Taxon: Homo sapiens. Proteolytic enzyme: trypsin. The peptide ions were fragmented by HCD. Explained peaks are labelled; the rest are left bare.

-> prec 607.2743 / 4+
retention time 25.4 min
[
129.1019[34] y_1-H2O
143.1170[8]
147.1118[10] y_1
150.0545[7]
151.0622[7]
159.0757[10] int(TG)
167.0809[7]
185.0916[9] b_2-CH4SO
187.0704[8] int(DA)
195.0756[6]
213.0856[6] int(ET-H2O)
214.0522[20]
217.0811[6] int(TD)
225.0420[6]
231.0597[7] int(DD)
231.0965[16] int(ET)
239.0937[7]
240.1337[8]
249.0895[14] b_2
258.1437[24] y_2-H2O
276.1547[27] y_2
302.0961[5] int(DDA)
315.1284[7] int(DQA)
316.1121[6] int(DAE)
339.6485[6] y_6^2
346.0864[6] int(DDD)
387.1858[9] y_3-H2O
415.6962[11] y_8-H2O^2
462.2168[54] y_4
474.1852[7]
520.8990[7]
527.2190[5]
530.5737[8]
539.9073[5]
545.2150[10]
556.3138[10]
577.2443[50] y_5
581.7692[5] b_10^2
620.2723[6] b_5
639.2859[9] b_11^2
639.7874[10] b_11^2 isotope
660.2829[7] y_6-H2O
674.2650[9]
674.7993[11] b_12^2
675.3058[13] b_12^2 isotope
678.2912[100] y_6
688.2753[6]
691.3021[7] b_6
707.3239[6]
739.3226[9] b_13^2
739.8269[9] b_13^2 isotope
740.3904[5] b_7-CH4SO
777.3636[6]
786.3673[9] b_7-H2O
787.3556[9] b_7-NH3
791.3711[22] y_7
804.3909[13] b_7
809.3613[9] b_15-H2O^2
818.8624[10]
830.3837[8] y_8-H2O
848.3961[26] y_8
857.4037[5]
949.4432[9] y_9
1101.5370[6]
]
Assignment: TM(ox)KDQALKDDDAETGLTDGEEK - 0.99
Molecular formula: C97H160N26O44S
Calculated mass: 2425.0802 Da
Intensity explained: 78%
Bonds covered: 15 of 21
Protein: Synaptotagmin-1 (SYT1, P21579)
Protein positions: 113-134
Order taken from the database: T1-M2, K3-Q5, K8-D10, G19-E20